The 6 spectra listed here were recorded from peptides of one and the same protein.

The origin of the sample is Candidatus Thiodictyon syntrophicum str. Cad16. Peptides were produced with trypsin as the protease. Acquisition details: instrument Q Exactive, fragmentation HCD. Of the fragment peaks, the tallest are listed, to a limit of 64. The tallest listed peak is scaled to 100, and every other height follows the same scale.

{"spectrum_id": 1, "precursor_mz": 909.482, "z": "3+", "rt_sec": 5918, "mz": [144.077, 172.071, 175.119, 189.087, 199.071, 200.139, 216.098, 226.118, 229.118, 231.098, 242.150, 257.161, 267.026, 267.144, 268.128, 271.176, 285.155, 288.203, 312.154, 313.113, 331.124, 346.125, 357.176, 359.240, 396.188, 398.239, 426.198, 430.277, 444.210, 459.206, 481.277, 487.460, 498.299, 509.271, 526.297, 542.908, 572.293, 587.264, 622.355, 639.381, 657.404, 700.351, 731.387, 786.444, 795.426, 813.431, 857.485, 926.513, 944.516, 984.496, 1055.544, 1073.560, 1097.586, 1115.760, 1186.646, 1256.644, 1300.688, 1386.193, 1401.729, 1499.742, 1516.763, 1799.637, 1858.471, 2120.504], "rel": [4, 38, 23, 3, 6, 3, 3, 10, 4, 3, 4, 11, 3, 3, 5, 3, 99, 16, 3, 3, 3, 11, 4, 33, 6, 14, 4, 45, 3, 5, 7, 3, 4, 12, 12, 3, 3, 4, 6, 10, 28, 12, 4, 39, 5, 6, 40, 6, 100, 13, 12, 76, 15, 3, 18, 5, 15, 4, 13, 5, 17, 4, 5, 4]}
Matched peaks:
144.077: a2+
172.071: b2+
175.119: y1+
216.098: int TN
229.118: int DL
231.098: int TE
242.150: int IGA
257.161: a3+
267.144: b3-H2O+
268.128: b3-NH3+
271.176: y2-NH3+
285.155: b3+
288.203: y2+
313.113: int DTN-H2O
331.124: int DTN
346.125: int TED
357.176: int NLE
359.240: y3+
398.239: b4+
430.277: y4+
444.210: int IDTN
459.206: int LTED
498.299: a6+
509.271: b6-NH3+
526.297: b6+
622.355: b7-NH3+
639.381: b7+
657.404: y6+
786.444: y7+
857.485: y8+
926.513: y9-H2O+
944.516: y9+
984.496: b10+
1055.544: y10-H2O+
1073.560: y10+
1097.586: b11+
1186.646: y11+
1300.688: y12+
1401.729: y13+
1499.742: y14-NH3+
1516.763: y14+
What it could be:
1. NGIIGALTEDLIDTNLESAENIAALR, probability 99%

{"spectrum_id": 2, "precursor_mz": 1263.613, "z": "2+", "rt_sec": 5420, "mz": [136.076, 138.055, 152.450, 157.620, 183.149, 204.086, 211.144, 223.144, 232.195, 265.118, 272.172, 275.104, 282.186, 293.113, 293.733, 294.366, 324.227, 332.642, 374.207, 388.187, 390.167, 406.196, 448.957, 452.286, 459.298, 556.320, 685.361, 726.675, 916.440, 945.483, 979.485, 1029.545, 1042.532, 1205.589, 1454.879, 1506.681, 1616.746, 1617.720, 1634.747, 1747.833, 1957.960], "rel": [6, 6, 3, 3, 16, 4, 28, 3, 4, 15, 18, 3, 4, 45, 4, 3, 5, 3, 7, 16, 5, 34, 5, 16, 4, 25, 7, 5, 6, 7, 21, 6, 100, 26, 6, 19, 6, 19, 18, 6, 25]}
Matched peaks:
136.076: imm. Y
183.149: int PL-CO
211.144: int PL
265.118: a2+
272.172: y2+
275.104: b2-H2O+
293.113: b2+
324.227: int PLI
374.207: int LYP
388.187: b3-H2O+
390.167: int PYE
406.196: b3+
452.286: int PLIQ
556.320: y5+
685.361: y6+
945.483: y8+
979.485: y17++
1042.532: y9+
1205.589: y10+
1506.681: y13+
1616.746: y14-H2O+
1617.720: y14-NH3+
1634.747: y14+
1747.833: y15+
1957.960: y17+
What it could be:
1. EYLYPLIQGEDYPPYENGLPR, probability 99%

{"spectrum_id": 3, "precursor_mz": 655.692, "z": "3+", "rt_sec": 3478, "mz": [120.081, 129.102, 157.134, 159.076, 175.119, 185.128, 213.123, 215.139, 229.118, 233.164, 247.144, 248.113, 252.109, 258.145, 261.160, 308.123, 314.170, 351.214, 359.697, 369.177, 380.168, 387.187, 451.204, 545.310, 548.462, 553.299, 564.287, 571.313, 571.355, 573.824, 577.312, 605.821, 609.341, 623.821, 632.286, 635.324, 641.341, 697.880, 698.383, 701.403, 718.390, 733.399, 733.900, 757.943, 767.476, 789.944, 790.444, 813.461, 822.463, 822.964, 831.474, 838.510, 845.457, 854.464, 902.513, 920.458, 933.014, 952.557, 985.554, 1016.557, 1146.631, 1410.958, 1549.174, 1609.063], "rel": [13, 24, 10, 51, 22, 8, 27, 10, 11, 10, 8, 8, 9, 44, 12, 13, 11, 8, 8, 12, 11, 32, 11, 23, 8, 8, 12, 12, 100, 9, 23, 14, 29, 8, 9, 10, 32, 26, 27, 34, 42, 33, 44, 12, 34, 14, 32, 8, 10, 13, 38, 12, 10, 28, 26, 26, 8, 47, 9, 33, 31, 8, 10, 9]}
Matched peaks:
157.134: int LA-CO
159.076: b2+
175.119: y1+
185.128: int LA
229.118: int VE
252.109: int HN
258.145: b3+
314.170: int ELA
359.697: y6++
369.177: b4-H2O+
380.168: int AGHN
387.187: b4+
545.310: y10-CH4SO++
553.299: b6-H2O+
571.313: b6+
571.355: y5+
573.824: y11-CH4SO++
577.312: y10++
605.821: y11++
609.341: y12-CH4SO++
641.341: y12++
697.880: y13++
698.383: y13++ isotope
701.403: y14-CH4SO++
718.390: y6+
733.399: y14++
733.900: y14++ isotope
757.943: y15-CH4SO++
767.476: y7-CH4SO+
789.944: y15++
813.461: y7-H2O+
822.463: y16-CH4SO++
822.964: y16-CH4SO++ isotope
831.474: y7+
838.510: y8-CH4SO+
845.457: y16-H2O++
854.464: y16++
902.513: y8+
952.557: y9-CH4SO+
1016.557: y9+
1146.631: y11-CH4SO+
What it could be:
1. TGVELAIAGHNAIM[+15.9949]PTVVR, probability 99%

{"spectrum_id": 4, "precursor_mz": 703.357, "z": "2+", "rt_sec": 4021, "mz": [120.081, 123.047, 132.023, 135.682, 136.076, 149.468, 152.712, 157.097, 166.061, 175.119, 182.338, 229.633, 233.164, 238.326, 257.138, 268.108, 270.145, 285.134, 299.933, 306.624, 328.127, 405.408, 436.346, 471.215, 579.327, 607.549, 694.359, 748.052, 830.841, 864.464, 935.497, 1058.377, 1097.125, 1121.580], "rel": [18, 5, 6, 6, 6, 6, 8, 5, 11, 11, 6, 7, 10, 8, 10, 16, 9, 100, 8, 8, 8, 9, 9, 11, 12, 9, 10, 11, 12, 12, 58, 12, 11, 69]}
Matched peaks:
120.081: imm. F
136.076: imm. Y
175.119: y1+
257.138: a2+
285.134: b2+
471.215: b3+
579.327: y4+
694.359: y5+
864.464: y7+
935.497: y8+
1121.580: y9+
What it could be:
1. FHWAVADYLQR, probability 99%

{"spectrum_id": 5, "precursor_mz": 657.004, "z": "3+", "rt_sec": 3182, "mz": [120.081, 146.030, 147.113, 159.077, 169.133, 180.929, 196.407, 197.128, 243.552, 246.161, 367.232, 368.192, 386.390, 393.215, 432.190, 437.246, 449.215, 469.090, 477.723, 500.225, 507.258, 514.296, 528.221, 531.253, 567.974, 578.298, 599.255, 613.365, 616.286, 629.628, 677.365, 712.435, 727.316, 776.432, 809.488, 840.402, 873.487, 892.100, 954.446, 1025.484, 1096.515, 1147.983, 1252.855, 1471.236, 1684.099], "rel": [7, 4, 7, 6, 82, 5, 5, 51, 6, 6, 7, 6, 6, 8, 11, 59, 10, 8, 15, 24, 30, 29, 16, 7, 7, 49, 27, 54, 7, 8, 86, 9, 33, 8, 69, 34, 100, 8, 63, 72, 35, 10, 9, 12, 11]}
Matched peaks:
120.081: imm. F
147.113: y1+
159.077: a2+
169.133: int PV-CO
197.128: int PV
367.232: int APVV
393.215: y3+
432.190: int VANM[+15.9949]
437.246: y8++
449.215: b9++
477.723: b10++
500.225: a5+
507.258: y4+
514.296: y5-CH4SO+
528.221: b5+
578.298: y5+
599.255: b6+
613.365: y6-CH4SO+
677.365: y6+
712.435: y7-CH4SO+
727.316: b7+
776.432: y7+
809.488: y8-CH4SO+
840.402: b8+
873.487: y8+
954.446: b10+
1025.484: b11+
1096.515: b12+
What it could be:
1. DAFGHAQLGGAAPVVANM[+15.9949]VK, probability 99%

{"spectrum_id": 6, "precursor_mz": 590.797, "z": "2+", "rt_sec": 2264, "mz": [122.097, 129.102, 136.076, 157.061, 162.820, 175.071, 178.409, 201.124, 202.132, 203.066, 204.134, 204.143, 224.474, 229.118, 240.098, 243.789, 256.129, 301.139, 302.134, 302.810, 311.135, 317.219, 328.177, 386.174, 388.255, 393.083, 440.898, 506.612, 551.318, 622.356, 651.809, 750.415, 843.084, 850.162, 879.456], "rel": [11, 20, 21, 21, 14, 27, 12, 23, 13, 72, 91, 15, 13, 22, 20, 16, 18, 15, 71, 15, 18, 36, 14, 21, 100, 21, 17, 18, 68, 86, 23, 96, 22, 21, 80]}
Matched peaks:
129.102: y1-H2O+
136.076: imm. Y
175.071: a2+
201.124: int VE-CO
203.066: b2+
204.134: y2+
229.118: int VE
302.134: b3+
317.219: y3+
388.255: y4+
551.318: y5+
622.356: y6+
750.415: y7+
879.456: y8+
What it could be:
1. SDVEQAYALGK, probability 99%

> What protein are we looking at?
Pyrophosphate--fructose 6-phosphate 1-phosphotransferase (pfp, A0A2K8U3A9).

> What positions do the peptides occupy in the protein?
NGIIGALTEDLIDTNLESAENIAALR (44-69), DAFGHAQLGGAAPVVANMVK (262-281), FHWAVADYLQR (288-298), SDVEQAYALGK (307-317), TGVELAIAGHNAIMPTVVR (318-336), EYLYPLIQGEDYPPYENGLPR (379-399).

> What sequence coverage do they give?
Covered residues: 108/417 (26%).